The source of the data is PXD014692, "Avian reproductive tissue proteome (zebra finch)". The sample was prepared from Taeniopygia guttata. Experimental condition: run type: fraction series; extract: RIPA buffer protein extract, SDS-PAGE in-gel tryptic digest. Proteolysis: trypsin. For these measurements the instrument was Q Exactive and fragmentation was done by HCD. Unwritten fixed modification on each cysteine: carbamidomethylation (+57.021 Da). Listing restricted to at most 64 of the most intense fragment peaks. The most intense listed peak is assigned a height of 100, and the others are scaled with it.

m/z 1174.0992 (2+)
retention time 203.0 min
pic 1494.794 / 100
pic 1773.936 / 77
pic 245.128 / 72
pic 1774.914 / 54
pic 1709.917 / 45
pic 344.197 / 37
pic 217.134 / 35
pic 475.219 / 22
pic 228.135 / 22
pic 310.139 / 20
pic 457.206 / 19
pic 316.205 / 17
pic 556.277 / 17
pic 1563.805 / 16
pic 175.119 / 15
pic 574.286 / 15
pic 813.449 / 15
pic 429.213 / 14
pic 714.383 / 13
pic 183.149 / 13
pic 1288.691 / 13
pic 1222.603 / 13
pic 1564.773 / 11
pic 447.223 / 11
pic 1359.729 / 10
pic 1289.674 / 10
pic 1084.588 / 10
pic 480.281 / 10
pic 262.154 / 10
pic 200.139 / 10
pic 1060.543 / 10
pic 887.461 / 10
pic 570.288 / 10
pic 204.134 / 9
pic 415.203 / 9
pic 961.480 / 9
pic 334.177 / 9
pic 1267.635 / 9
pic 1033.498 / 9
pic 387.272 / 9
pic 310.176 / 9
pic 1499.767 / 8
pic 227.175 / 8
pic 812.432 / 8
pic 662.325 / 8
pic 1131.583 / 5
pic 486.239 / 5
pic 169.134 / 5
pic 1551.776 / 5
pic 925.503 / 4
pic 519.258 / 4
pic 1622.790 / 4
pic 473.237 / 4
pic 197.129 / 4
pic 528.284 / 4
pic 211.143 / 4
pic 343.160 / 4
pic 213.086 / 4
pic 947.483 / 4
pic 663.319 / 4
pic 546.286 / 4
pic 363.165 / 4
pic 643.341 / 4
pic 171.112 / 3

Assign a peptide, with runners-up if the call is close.
ETPFVPIGM(ox)AGFTAVVAYGLYK
Reliability: 0.90
Other contenders: none

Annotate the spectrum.
b2-H2O: 213.086
b3-H2O: 310.139
y2: 310.176
internal VAY: 334.177
internal PFV: 344.197
internal PIGM(ox): 415.203
a4: 447.223
b4-H2O: 457.206
b4: 475.219
y4: 480.281
internal PIGM(ox)A: 486.239
b5-H2O: 556.277
b5: 574.286
y5: 643.341
y6: 714.383
y7: 813.449
y17²⁺: 887.461
y10: 1084.588
y12: 1288.691
y13: 1359.729
y15: 1563.805
y17-CH4SO: 1709.917
y17: 1773.936

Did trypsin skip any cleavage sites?
No missed sites.